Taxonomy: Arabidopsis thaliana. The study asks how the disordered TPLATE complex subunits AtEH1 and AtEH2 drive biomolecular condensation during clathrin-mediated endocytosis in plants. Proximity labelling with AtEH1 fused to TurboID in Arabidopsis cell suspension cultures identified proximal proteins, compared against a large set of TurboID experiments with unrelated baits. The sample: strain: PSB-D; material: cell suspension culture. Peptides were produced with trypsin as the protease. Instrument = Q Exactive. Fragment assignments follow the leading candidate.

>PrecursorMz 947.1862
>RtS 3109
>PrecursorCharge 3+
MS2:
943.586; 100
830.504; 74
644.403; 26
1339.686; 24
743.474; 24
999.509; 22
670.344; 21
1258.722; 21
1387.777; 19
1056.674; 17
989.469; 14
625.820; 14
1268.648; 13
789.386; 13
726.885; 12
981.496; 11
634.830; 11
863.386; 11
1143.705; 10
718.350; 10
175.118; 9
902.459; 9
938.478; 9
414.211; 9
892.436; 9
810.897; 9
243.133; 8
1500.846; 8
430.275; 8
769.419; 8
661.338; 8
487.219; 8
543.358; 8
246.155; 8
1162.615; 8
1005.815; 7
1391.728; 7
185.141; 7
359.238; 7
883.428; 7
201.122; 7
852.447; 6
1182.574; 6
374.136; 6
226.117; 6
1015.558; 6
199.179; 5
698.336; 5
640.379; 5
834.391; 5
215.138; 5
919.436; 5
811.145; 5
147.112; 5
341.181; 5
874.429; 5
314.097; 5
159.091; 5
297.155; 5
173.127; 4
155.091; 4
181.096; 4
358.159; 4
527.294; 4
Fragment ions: 173.127 [int(SI-CO)], 175.118 [y1], 201.122 [int(SI)], 215.138 [int(TI)], 243.133 [int(LE)], 246.155 [y2], 341.181 [int(PTAA)], 358.159 [int(LED)], 359.238 [y3], 414.211 [b3], 430.275 [y4], 527.294 [b4], 543.358 [y5], 625.820 [b11-H2O++], 634.830 [b11++], 640.379 [b5], 644.403 [y6], 661.338 [b12-H2O++], 670.344 [b12++], 726.885 [b13++], 743.474 [y7], 769.419 [b6], 830.504 [y8], 883.428 [b16-H2O++], 892.436 [b16++], 943.586 [y9], 981.496 [b8-H2O], 999.509 [b8], 1056.674 [y10], 1143.705 [y11], 1258.722 [y12], 1268.648 [b11], 1339.686 [b12], 1387.777 [y13], 1500.846 [y14]
Top hit: IYHLLETEPTAALEDSIISVTIAIAR (confidence 0.99)
Mods: none; Formula: C128H211N31O41; Explained intensity: 73%; Bonds covered: 20 of 25; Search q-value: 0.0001; Observed mass: 2838.537 Da; Stretches of unproven order: I1-H3, T7-E8, P9-A11